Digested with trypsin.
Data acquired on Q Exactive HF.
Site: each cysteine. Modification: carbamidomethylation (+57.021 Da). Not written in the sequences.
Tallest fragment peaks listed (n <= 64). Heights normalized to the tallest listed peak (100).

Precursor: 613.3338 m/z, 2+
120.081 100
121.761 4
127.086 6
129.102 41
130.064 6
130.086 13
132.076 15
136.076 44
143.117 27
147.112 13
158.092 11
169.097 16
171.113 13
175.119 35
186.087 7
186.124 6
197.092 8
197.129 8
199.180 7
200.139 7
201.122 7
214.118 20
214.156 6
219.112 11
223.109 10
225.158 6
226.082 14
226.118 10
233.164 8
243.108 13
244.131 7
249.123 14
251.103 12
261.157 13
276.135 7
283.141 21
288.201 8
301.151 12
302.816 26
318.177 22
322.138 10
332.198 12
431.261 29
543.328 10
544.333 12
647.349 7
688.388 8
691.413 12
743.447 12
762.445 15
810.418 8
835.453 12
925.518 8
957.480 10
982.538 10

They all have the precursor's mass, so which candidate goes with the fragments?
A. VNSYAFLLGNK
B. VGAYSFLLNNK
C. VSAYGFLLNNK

A, namely VNSYAFLLGNK. Matching b and y ions: 9 for A, 3 for B and 2 for C.

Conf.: very high
Peaks accounted for: 120.081 -> immonium F | 129.102 -> y1-H2O | 130.086 -> y1-NH3 | 136.076 -> immonium Y | 143.117 -> int(LG-CO) | 147.112 -> y1 | 171.113 -> int(LG) | 186.124 -> a2 | 197.092 -> b2-NH3 | 214.118 -> b2 | 219.112 -> int(AF) | 223.109 -> int(SY-CO) | 244.131 -> y2-NH3 | 251.103 -> int(SY) | 261.157 -> y2 | 283.141 -> b3-H2O | 301.151 -> b3 | 318.177 -> y3 | 322.138 -> int(SYA) | 332.198 -> int(AFL) | 431.261 -> y4 | 691.413 -> y6 | 762.445 -> y7 | 925.518 -> y8